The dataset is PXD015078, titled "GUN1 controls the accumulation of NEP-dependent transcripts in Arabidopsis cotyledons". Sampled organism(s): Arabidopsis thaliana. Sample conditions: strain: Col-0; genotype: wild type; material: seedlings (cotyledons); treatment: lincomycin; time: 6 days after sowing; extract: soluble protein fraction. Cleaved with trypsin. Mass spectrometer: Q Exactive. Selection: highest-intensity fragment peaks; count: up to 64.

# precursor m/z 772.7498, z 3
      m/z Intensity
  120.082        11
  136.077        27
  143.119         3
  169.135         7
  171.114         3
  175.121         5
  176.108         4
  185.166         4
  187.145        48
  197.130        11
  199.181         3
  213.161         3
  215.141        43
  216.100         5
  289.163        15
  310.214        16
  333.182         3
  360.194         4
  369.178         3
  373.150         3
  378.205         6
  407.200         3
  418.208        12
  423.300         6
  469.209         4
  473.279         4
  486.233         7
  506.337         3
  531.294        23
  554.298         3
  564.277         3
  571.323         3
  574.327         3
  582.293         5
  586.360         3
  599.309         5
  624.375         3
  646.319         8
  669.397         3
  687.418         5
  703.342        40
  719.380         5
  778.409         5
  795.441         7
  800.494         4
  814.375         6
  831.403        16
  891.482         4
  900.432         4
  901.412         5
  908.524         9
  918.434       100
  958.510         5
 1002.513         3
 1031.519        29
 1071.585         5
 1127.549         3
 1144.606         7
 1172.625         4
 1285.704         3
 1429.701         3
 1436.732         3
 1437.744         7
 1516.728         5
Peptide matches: {"TLYPVLLSNGNLISQGDIEGGR": "99%"}
Calculated mass: 2315.2121 Da
Precursor mass error: +6.7 ppm
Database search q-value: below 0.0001
Order not shown by the fragments: T1-L2, P4-V5, N9-N11
Marked peaks: 136.08 immonium Y, 175.12 y1, 185.17 internal VL-CO, 187.15 a2, 197.13 b2-H2O, 213.16 internal VL, 215.14 b2, 216.10 internal SQ, 289.16 y3, 310.21 internal PVL, 360.19 b3-H2O, 373.15 internal SNGN, 378.21 b3, 407.20 y8-H2O++, 418.21 y4, 423.30 internal PVLL, 473.28 internal LYPV, 531.29 y5, 574.33 b5, 624.38 internal PVLLSN, 646.32 y6, 669.40 b6-H2O, 687.42 b6, 703.34 y7, 800.49 b7, 814.38 y8-NH3, 831.40 y8, 900.43 y9-H2O, 901.41 y9-NH3, 918.43 y9, 1031.52 y10, 1144.61 y11, 1172.63 b11, 1429.70 y14, 1516.73 y15